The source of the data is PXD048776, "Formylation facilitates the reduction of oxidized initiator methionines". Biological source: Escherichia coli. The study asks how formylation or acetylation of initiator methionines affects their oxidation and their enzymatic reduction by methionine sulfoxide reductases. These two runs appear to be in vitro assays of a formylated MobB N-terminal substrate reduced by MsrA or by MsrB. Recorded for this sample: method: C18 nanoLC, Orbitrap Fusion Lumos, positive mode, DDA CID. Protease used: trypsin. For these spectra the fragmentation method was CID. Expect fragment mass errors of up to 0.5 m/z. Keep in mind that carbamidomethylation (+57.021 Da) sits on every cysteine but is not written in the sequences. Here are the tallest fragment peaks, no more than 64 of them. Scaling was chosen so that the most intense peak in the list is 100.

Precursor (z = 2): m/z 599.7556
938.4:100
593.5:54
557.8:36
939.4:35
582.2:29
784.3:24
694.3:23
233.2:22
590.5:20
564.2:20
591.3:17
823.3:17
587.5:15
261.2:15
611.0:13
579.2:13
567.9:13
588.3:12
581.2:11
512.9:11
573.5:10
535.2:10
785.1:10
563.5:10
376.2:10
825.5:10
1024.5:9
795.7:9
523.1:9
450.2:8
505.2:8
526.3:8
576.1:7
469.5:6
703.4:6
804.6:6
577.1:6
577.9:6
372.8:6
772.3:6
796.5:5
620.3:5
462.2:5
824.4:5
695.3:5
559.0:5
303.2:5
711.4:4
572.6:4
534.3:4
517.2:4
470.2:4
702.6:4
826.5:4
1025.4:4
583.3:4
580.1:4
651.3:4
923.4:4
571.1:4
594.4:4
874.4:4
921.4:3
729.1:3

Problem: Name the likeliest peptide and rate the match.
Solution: FLDEDEM[+15.9949]QR
Confidence: secure
Other contenders: n/a

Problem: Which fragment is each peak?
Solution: [(233.2, "a2"), (261.2, "b2"), (303.2, "y2"), (376.2, "b3"), (450.2, "y3"), (505.2, "b4"), (526.3, "y8^2"), (579.2, "y4"), (580.1, "y4+i"), (620.3, "b5"), (694.3, "y5"), (695.3, "y5+i"), (823.3, "y6"), (824.4, "y6+i"), (921.4, "y7-NH3"), (938.4, "y7"), (939.4, "y7+i"), (1024.5, "b8"), (1025.4, "b8+i")]

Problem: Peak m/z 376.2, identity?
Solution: m/z 376.2 is assigned as b3, that is, the first 3 residues (FLD), charge 1+.

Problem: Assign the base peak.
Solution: That's y7 at m/z 938.4, in other words the last 7 residues (DEDEMQR), charge 1+.

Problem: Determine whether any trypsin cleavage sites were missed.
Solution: The peptide contains none.